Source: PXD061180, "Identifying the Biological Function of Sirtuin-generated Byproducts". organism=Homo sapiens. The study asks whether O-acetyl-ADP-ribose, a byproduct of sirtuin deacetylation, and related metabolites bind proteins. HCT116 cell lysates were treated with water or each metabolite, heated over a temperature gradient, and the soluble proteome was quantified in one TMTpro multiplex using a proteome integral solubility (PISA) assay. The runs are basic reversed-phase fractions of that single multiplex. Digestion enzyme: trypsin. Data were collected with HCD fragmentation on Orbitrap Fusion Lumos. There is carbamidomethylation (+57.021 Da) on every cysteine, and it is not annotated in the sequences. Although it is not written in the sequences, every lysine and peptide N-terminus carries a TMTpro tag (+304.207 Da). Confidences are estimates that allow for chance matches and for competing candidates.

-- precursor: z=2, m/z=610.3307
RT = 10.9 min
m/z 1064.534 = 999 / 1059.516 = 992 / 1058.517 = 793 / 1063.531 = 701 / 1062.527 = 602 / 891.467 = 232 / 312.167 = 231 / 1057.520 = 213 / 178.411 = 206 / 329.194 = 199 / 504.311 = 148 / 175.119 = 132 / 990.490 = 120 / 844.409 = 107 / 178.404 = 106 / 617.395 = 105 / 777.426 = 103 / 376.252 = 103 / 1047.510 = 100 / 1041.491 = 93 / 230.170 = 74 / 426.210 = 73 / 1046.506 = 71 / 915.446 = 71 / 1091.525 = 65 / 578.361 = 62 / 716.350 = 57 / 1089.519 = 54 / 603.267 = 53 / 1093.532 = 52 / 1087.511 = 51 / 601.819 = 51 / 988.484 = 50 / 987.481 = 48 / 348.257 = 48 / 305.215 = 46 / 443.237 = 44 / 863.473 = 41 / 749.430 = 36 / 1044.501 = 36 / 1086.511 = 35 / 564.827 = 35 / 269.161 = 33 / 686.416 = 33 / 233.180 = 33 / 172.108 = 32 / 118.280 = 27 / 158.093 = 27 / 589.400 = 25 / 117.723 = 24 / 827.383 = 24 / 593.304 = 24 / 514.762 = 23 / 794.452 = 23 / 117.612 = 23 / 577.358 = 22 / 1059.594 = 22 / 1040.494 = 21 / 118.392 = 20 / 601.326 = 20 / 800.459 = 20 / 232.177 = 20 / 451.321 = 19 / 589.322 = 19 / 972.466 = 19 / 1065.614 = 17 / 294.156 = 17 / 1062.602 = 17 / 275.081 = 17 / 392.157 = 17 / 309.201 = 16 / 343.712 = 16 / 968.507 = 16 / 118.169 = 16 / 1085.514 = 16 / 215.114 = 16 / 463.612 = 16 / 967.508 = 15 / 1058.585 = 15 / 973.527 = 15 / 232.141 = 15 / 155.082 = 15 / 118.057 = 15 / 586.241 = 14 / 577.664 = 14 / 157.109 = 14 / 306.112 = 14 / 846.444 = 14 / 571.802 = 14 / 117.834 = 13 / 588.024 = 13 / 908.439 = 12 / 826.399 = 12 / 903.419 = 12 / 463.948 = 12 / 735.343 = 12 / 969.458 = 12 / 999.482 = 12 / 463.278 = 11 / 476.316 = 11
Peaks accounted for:
| m/z | ion |
|---|---|
| 175.119 | y1 |
| 232.141 | y2 |
| 329.194 | y3 |
| 443.237 | y4 |
| 603.267 | y5 |
| 716.350 | y6 |
| 844.409 | y7 |
| 376.252 | b1 |
| 504.311 | b2 |
| 617.395 | b3 |
| 777.426 | b4 |
| 891.467 | b5 |
| 157.109 | y1-H2O |
| 158.093 | y1-NH3 |
| 215.114 | y2-NH3 |
| 312.167 | y3-NH3 |
| 426.210 | y4-NH3 |
| 586.241 | y5-NH3 |
| 827.383 | y7-NH3 |
| 348.257 | a1 |
| 476.316 | a2 |
| 589.400 | a3 |
| 749.430 | a4 |
| 863.473 | a5 |
| 601.326 | parent-H2O 2+ |
| 601.819 | parent-NH3 2+ |
| 305.215 | cleaved tag |
Putative IDs:
  AQLCNPGR (secure, 99%)
Modified residues: only the fixed ones
Chemical formula: C44[13C]7H87N15[15N]2O15S
Calculated mass: 1218.6464 Da
Bond coverage: 7 of 7
Precursor neutral mass: 1218.647 Da
Order not fixed by the main ion series: none